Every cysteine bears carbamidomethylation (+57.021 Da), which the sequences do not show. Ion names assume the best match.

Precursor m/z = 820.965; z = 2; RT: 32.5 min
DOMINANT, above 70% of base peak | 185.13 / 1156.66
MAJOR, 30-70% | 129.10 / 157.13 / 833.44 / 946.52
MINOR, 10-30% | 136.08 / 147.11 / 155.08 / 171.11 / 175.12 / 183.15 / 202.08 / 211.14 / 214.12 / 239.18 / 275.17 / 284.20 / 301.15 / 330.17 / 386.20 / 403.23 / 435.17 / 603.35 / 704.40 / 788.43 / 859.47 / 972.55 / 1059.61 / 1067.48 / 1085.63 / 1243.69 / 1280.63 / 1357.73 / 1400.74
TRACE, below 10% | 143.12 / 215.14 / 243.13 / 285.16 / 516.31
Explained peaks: y1-H2O at 129.10, int AV-CO at 143.12, y1 at 147.11, a2 at 157.13, int AV at 171.11, int PL-CO at 183.15, b2 at 185.13, int NS at 202.08, int PL at 211.14, int VN at 214.12, int LE-CO at 215.14, int LE at 243.13, y3 at 275.17, b3 at 284.20, int AVN at 285.16, int VNS at 301.15, y4-NH3 at 386.20, y4 at 403.23, y5 at 516.31, y6 at 603.35, y7 at 704.40, y8 at 833.44, y9 at 946.52, y10 at 1059.61, y11 at 1156.66, y12 at 1243.69, y13 at 1357.73
Proposed sequence: IAVNSPLLETSIQGAK, 99%
Modified residues: none
Formula: C72H125N19O24
Share of listed intensity explained: 77%
Bonds covered: 13 of 15

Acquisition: Peptides were produced with trypsin as the protease. Acquisition details: instrument Q Exactive HF, fragmentation HCD.